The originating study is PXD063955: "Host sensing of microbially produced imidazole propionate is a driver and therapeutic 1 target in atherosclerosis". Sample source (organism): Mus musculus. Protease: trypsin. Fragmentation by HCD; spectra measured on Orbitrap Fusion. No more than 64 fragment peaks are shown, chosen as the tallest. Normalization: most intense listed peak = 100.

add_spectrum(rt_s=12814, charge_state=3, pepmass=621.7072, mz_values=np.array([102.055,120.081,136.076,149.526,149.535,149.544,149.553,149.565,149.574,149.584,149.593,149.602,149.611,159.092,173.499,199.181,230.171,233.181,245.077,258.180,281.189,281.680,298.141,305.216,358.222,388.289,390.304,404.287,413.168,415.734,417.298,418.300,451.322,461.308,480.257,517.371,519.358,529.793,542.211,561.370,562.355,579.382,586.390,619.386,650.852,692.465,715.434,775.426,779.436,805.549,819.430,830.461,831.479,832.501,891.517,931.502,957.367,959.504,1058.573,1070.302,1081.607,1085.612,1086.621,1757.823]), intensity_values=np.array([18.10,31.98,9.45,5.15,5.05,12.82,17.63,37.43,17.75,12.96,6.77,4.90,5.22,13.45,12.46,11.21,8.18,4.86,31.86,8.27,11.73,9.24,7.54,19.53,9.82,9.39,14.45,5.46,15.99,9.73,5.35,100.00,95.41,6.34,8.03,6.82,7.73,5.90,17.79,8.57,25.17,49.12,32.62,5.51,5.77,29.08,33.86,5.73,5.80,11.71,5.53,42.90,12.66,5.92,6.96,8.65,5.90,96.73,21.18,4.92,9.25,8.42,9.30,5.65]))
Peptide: (tmtpro)-LPAEDEVLLQK(tmtpro) [confident, 99%]
Chemical formula: C72[13C]14H145N15[15N]4O25
Monoisotopic mass: 1862.1010 Da
Precursor mass error: -0.7 ppm
Protein's organism: Mus musculus
Measured neutral mass: 1862.100 Da
Fragment matches:
| m/z | ion |
|---|---|
| 451.322 | y1 |
| 579.382 | y2 |
| 692.465 | y3 |
| 805.549 | y4 |
| 418.300 | b1 |
| 586.390 | b3 |
| 715.434 | b4 |
| 830.461 | b5 |
| 959.504 | b6 |
| 1058.573 | b7 |
| 561.370 | y2-H2O |
| 562.355 | y2-NH3 |
| 281.680 | y2-NH3 2+ |
| 390.304 | a1 |
| 245.077 | int ED |
| 298.141 | int PAE |
| 413.168 | int PAED |
| 542.211 | int PAEDE |
| 102.055 | imm. E |
| 305.216 | tag ion |